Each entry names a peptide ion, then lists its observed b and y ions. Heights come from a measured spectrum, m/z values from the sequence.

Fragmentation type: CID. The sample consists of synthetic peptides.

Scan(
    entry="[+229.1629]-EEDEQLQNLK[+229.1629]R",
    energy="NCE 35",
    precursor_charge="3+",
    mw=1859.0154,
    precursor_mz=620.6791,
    mz=[323.234, 359.213, 380.256, 444.285, 488.255, 500.827, 532.377, 564.856, 603.282, 629.377, 645.461, 686.891, 732.325, 751.412, 759.504, 843.459, 860.383, 887.562, 973.468, 1000.646, 1101.526, 1215.569, 1328.653],
    y=[23, 102, 34, 57, 170, 68, 34, 352, 942, 999, 23, 250, 329, 307, 57, 749, 363, 45, 148, 23, 79, 34, 23],
    annotation=["y3++", "b1+", "y4++", "y5++", "b2+", "y6++", "y2+", "y7++", "b3+", "y8++", "y3+", "y9++", "b4+", "y10++", "y4+", "b10++", "b5+", "y5+", "b6+", "y6+", "b7+", "b8+", "b9+"]
)

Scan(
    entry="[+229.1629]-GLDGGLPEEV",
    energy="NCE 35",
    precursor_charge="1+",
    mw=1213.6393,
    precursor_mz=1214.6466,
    mz=[400.276, 473.224, 515.303, 572.324, 629.346, 742.430, 839.482, 968.525, 1097.568],
    y=[40, 30, 699, 100, 380, 999, 20, 240, 559],
    annotation=["b2+", "y4+", "b3+", "b4+", "b5+", "b6+", "b7+", "b8+", "b9+"]
)

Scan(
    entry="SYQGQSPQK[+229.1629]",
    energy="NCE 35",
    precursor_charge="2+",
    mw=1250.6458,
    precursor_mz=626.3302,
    mz=[251.103, 344.713, 376.276, 379.161, 408.742, 436.183, 437.253, 504.334, 564.241, 582.814, 601.387, 651.273, 688.419, 816.478, 873.499, 876.385],
    y=[41, 21, 206, 72, 10, 62, 51, 41, 144, 21, 999, 237, 536, 41, 196, 62],
    annotation=["b2+", "y4++", "y1+", "b3+", "y5++", "b4+", "y6++", "y2+", "b5+", "y8++", "y3+", "b6+", "y4+", "y5+", "y6+", "b8+"]
)